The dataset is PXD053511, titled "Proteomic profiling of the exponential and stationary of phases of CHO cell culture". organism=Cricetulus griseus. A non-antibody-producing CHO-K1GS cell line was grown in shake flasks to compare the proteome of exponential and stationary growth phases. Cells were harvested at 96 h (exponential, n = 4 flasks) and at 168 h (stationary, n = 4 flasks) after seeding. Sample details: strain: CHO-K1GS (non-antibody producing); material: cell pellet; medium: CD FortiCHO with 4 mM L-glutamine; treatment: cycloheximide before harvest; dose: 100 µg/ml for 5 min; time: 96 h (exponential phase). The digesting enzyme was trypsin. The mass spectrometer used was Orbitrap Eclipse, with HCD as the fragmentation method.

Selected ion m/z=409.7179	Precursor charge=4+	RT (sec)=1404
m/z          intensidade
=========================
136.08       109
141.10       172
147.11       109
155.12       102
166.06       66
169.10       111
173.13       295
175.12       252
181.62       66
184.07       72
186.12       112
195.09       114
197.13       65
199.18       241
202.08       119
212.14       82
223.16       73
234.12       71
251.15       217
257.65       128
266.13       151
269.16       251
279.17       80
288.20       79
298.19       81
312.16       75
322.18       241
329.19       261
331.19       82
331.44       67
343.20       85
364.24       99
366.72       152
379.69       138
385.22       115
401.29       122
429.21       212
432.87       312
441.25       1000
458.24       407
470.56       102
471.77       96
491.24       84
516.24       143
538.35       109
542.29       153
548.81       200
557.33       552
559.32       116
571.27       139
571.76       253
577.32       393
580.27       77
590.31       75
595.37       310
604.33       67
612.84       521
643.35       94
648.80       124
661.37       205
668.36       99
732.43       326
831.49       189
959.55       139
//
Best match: LLLHQGTDDGKEGPR
Conf.: 99%
Modified residues: none
Calculated mass: 1634.8376 Da
Precursor error: +3.0 ppm
Share of listed intensity explained: 26%
Bonds covered: 9 of 14
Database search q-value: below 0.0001
Precursor neutral mass: 1634.842 Da
Order taken from the database: G6-D8, G10-K11, G13-P14
Ions assigned: 175.12 [y1], 329.19 [y3], 458.24 [y4], 643.35 [y6], 322.18 [y6^2], 379.69 [y7^2], 516.24 [y10^2], 580.27 [y11^2], 648.80 [y12^2], 432.87 [y12^3], 470.56 [y13^3], 571.27 [y11-H2O^2], 571.76 [y11-NH3^2], 199.18 [a2], 364.24 [int(LLH)]
Further peaks fit a co-eluting peptide: GGSLPAGHQVHGHILR, 4+, precursor 409.73. Ions: 202.08 [b3], 288.20 [y2], 401.29 [y3], 538.35 [y4], 595.37 [y5], 732.43 [y6], 831.49 [y7], 959.55 [y8]